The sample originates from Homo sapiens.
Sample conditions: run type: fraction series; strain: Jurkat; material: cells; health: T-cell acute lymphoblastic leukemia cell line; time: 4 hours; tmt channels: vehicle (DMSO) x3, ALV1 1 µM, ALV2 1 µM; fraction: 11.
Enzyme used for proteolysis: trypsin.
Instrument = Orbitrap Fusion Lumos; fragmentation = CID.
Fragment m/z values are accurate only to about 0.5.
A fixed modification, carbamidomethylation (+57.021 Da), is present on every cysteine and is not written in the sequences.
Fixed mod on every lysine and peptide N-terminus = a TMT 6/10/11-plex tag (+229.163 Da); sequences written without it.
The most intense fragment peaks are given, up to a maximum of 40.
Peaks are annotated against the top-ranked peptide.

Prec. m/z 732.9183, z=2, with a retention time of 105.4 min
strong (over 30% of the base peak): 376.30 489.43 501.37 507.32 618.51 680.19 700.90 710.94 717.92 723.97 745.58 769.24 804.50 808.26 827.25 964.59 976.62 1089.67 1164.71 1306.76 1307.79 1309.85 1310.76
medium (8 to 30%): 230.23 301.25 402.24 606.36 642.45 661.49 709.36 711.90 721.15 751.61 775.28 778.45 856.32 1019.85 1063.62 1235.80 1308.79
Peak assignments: y1 376.30, y2 489.43, y3 618.51, y4 804.50, y5 964.59, y6 1063.62, y7 1164.71, b1 301.25, b2 402.24, b3 501.37, b4 661.49, b6 976.62, b7 1089.67, precursor-H2O++ 723.97
Rank 1: ATVCWELK (confidence 0.99)
Modified residues: only the fixed ones; Monoisotopic mass: 1463.8212 Da; Error: +0.6 ppm; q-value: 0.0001